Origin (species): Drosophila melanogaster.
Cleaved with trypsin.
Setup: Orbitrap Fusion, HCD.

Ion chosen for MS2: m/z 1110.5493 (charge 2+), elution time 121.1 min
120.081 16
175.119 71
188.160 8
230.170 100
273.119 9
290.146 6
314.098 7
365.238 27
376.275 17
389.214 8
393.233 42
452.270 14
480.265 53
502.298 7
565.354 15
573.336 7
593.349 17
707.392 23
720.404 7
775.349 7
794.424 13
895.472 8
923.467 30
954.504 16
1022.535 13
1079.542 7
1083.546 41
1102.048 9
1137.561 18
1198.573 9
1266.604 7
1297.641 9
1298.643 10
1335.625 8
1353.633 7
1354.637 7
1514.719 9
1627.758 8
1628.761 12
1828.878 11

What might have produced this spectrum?
[+229.1629]-YSINSEVDESFFAIVDR - 90%

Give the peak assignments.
{"175.119": "y1", "290.146": "y2", "389.214": "y3", "502.298": "y4", "573.336": "y5", "720.404": "y6", "954.504": "y8", "1083.546": "y9", "1198.573": "y10", "1297.641": "y11", "1627.758": "y14", "393.233": "b1", "480.265": "b2", "593.349": "b3", "707.392": "b4", "794.424": "b5", "923.467": "b6", "1022.535": "b7", "1137.561": "b8", "1266.604": "b9", "1353.633": "b10", "273.119": "y2-NH3", "1335.625": "b10-H2O", "365.238": "a1", "452.270": "a2", "565.354": "a3", "895.472": "a6", "1102.048": "parent-NH3++", "120.081": "imm F", "230.170": "tag ion", "1298.643": "y11 13C", "1354.637": "b10 13C", "1628.761": "y14 13C"}

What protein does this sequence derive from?
Nuclear pore membrane glycoprotein 210 (Gp210, A1Z6H7), residues 364 to 380.